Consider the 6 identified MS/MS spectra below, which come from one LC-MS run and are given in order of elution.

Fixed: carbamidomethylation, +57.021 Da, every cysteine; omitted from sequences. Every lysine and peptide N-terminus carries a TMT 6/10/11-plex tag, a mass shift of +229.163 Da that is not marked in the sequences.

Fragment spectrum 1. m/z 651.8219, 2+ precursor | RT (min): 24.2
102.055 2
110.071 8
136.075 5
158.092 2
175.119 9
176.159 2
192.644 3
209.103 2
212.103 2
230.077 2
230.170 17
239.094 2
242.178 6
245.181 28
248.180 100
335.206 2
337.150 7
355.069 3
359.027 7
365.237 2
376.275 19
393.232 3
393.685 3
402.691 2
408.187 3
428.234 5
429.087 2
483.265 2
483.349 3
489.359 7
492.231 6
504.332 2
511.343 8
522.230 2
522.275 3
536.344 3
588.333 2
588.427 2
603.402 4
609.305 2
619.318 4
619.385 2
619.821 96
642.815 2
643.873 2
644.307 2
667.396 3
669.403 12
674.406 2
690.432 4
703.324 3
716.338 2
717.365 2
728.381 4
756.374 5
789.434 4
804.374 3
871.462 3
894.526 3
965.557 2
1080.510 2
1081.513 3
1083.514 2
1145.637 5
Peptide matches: {"YESFPM[Oxidation]AGR": 0.90}
Calculated mass: 1301.6277 Da
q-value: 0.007
Observed mass: 1301.629 Da
Explained peaks:
* 102.055 = E immonium
* 136.075 = Y immonium
* 158.092 = y1-NH3
* 175.119 = y1
* 230.170 = intact tag
* 365.237 = a1
* 393.232 = b1
* 483.265 = y5-CH4SO
* 522.275 = b2
* 609.305 = b3
* 619.821 = parent-CH4SO++
* 642.815 = parent-H2O++
* 717.365 = y7-CH4SO
* 728.381 = a4
* 756.374 = b4
Likely co-fragmented peptide: M[Oxidation]DPNTLDNDSNLK (3+), giving y1 376.275, y2 489.359, b2 492.231, y3 603.402, y4 690.432, b4 703.324, b5 804.374

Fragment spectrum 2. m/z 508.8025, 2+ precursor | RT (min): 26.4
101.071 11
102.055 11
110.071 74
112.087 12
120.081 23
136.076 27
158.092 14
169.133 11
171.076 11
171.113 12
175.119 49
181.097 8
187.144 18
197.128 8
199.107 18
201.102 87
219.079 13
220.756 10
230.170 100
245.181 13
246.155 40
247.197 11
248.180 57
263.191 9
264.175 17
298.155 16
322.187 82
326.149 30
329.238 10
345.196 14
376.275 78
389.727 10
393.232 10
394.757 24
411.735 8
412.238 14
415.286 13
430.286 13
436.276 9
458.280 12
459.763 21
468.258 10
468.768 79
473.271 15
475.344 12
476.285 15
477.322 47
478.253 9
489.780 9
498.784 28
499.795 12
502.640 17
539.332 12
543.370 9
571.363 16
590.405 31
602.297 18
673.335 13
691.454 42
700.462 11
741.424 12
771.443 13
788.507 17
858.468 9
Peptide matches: {"DILAEAR": 0.90}
Calculated mass: 1015.5865 Da
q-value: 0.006
Observed mass: 1015.590 Da
Explained peaks:
* 102.055 = E immonium
* 112.087 = R-NH3 immonium
* 158.092 = y1-NH3
* 175.119 = y1
* 230.170 = intact tag
* 246.155 = y2
* 345.196 = b1
* 430.286 = a2
* 458.280 = b2
* 499.795 = parent-H2O++
* 543.370 = a3
* 571.363 = b3
* 771.443 = b5

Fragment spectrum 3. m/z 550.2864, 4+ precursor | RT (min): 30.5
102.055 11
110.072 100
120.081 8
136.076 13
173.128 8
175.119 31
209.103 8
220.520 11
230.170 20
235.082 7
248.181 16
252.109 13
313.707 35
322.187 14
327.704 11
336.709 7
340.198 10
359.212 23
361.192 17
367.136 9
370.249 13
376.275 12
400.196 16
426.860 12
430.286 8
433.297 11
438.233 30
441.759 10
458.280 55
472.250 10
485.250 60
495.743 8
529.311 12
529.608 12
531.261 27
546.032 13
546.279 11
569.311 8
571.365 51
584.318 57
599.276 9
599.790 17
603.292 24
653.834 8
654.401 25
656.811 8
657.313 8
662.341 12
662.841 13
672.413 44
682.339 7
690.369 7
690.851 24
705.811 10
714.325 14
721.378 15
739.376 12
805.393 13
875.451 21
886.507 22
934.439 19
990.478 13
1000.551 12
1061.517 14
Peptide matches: {"EVLTVDNHADGPHVYFR": 0.99}
Calculated mass: 2197.1119 Da
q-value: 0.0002
Observed mass: 2197.116 Da
Explained peaks:
* 102.055 = E immonium
* 110.072 = H immonium
* 120.081 = F immonium
* 136.076 = Y immonium
* 175.119 = y1
* 209.103 = internal-HA
* 230.170 = intact tag
* 252.109 = internal-NH
* 322.187 = y2
* 359.212 = b1
* 361.192 = y5++
* 367.136 = internal-DNH
* 400.196 = y10+++
* 430.286 = a2
* 438.233 = y7++
* 458.280 = b2
* 485.250 = y3
* 495.743 = y8++
* 531.261 = y9++
* 546.032 = parent-NH3++++
* 546.279 = parent-NH3++++ isotope
* 569.311 = b8++
* 571.365 = b3
* 584.318 = y4
* 599.790 = y10++
* 653.834 = b10-NH3++
* 654.401 = b4-H2O
* 656.811 = y11++
* 657.313 = y11++ isotope
* 662.341 = b10++
* 662.841 = b10++ isotope
* 672.413 = b4
* 682.339 = b11-NH3++
* 690.851 = b11++
* 705.811 = y12-NH3++
* 714.325 = y12++
* 721.378 = y5
* 739.376 = b12++
* 875.451 = y7
* 886.507 = b6
* 990.478 = y8
* 1000.551 = b7
* 1061.517 = y9

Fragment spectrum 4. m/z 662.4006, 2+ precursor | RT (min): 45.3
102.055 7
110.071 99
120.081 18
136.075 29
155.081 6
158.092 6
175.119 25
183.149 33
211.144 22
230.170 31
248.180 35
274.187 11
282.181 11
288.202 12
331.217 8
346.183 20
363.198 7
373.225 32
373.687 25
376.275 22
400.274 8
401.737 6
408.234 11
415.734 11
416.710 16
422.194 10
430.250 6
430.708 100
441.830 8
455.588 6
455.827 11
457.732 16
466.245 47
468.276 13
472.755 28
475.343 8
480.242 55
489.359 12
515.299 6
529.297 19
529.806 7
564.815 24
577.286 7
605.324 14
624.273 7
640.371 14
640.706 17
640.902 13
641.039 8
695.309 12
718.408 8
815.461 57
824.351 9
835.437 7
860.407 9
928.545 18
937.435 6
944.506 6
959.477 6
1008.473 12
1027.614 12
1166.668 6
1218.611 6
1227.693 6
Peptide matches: {"TFLEDLK": 0.85}
Calculated mass: 1322.7851 Da
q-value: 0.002
Observed mass: 1322.787 Da
Explained peaks:
* 102.055 = E immonium
* 120.081 = F immonium
* 230.170 = intact tag
* 331.217 = b1
* 376.275 = y1
* 489.359 = y2
* 835.437 = b5
Likely co-fragmented peptide: THYDNVVLPLLESTR (3+), giving y1 175.119, y3 363.198, b2 468.276, y5 605.324, y6 718.408, y7 815.461, b5 860.407, y8 928.545, b6 959.477, y9 1027.614

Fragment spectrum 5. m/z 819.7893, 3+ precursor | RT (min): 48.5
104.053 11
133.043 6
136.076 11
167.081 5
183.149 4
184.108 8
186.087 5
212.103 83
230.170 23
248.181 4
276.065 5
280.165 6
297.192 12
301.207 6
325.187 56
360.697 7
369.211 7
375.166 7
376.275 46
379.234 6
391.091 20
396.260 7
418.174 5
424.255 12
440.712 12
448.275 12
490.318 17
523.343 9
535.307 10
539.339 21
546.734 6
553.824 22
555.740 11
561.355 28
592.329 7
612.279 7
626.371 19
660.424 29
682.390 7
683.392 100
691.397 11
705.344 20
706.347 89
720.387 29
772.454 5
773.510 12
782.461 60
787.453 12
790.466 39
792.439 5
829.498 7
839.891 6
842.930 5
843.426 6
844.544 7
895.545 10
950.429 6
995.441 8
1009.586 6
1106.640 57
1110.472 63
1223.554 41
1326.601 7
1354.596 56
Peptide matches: {"VNFTVPYNYTGQAIVANK": 0.90}
Calculated mass: 2456.3469 Da
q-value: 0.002
Observed mass: 2456.346 Da
Explained peaks:
* 136.076 = Y immonium
* 230.170 = intact tag
* 376.275 = y1
* 490.318 = y2
* 561.355 = y3
* 660.424 = y4
* 691.397 = b4
* 772.454 = b5-H2O
* 773.510 = y5
* 790.466 = b5
* 844.544 = y6
Likely co-fragmented peptide: AFSGQCDDLMPNIVGSYK (3+), giving b2 448.275, b3 535.307, y2 539.339, b4 592.329, y3 626.371, y4 683.392, b5 720.387, y5 782.461, y6 895.545, b7 995.441, y7 1009.586, y8 1106.640, b8 1110.472, b9 1223.554, b10 1354.596

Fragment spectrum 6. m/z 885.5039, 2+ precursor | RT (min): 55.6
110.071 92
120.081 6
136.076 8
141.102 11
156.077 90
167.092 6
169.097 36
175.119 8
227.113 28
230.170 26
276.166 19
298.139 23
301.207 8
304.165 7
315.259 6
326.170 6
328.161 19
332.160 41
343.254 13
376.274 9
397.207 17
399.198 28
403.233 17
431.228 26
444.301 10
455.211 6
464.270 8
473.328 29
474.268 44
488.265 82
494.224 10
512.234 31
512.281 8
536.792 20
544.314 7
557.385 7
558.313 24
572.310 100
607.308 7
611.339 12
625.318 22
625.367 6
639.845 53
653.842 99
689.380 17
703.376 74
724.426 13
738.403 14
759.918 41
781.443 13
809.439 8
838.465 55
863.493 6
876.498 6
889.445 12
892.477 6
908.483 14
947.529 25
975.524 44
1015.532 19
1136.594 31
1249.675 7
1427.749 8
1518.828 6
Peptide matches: {"LTLTGFGTFVVETR": 0.90}
Calculated mass: 1768.9926 Da
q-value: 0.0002
Observed mass: 1768.993 Da
Explained peaks:
* 120.081 = F immonium
* 175.119 = y1
* 230.170 = intact tag
* 276.166 = y2
* 315.259 = a1
* 343.254 = b1
* 444.301 = b2
* 557.385 = b3
* 607.308 = y11++
* 876.498 = parent-H2O++
* 908.483 = y8
* 1427.749 = y13

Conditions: Species sampled: Oceanidesulfovibrio marinus. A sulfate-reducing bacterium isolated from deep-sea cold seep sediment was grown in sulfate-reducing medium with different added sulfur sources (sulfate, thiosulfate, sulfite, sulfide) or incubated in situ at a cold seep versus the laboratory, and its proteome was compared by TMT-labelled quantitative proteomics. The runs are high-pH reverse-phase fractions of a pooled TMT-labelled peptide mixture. Cells lysed by sonication in 8 M urea; reduced, alkylated, trypsin digested; TMT labelled, pooled; high-pH reverse-phase fractionation; nanoLC-MS/MS on Q Exactive Plus, NSI positive mode, data-dependent acquisition. Conditions of this sample: run type: fraction series; strain: CS1; material: cells. The protease here was trypsin. How were the spectra acquired? On Q Exactive Plus, using HCD.